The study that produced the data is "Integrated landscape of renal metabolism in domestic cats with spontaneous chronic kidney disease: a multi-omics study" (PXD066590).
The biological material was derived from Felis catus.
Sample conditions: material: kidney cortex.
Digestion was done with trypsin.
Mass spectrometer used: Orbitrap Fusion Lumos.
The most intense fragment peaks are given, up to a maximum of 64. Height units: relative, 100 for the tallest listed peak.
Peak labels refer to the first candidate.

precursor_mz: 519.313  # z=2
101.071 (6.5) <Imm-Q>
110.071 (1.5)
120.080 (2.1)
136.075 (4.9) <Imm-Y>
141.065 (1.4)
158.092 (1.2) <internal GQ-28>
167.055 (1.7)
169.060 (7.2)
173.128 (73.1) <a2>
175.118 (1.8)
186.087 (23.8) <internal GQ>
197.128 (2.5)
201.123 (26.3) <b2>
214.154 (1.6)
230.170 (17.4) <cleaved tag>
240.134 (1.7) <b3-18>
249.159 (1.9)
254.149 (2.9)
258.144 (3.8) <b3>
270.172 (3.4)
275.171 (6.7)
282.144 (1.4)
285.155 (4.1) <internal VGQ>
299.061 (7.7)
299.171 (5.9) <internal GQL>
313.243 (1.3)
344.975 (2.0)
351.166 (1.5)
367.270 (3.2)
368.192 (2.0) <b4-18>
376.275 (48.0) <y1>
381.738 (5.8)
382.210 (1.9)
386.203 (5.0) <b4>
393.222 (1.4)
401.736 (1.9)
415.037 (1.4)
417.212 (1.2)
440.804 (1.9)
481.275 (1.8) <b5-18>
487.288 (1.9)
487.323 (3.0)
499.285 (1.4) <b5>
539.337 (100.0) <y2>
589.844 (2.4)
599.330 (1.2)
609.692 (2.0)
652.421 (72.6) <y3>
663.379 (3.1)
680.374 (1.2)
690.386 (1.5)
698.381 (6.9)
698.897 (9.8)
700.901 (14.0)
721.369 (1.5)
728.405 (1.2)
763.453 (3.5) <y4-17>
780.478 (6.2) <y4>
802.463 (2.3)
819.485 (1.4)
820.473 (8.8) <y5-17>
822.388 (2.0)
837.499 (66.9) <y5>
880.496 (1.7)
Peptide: TVGQLYK[TMT6plex] - 0.98
PTMs: a TMT 6/10/11-plex tag on K7 | Elemental formula: C45[13C]4H81N10[15N]O13 | Calculated mass: 1036.6120 Da | Matched intensity: 80% | Cleavages seen: 5 of 6 | Neutral mass: 1036.611 Da | Order not shown by the fragments: T1-V2